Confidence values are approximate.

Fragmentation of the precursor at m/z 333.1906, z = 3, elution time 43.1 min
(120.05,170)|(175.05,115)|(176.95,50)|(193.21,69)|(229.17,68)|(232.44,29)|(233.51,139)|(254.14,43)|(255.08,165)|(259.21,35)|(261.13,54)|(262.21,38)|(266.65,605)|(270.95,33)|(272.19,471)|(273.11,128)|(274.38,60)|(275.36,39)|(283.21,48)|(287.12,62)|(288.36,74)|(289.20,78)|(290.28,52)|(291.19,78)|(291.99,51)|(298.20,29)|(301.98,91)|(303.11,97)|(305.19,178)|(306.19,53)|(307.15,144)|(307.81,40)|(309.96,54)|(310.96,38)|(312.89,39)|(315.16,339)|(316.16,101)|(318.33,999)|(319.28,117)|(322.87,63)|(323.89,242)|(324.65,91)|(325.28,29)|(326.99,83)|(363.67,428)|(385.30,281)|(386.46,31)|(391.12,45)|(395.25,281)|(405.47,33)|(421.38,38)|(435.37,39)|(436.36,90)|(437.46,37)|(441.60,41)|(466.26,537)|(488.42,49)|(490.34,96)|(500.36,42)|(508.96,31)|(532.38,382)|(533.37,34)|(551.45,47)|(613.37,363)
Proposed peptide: HGSLAFLPR (0.98)
Formula: C46H72N14O11
Matched intensity: 45%
Bond coverage: 5 of 8
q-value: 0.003
Peak annotations:
  266.65 y4++
  466.26 b5+
  272.19 y2+
  363.67 b7++
  532.38 y4+
  613.37 b6+
  385.30 y3+
  395.25 b4+
  120.05 imm(F)
  307.15 b6++
  175.05 y1+
  533.37 y4+ iso1
  386.46 y3+ iso1

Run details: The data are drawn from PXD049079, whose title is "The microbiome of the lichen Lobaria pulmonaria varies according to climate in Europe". Cleaned lichen thalli (300 mg) were shock-frozen and proteins extracted. Proteins were separated by SDS-PAGE, and 15 bands were excised and trypsin-digested. Peptides were analysed by LC-MS/MS on an LTQ Orbitrap Elite in technical triplicate. Experimental condition: organism: Lobaria pulmonaria; material: lichen thallus; extract: SDS-PAGE gel band tryptic digest. Digest: trypsin. These are CID spectra acquired on LTQ Orbitrap Elite. Fragment tolerance: 0.5 m/z.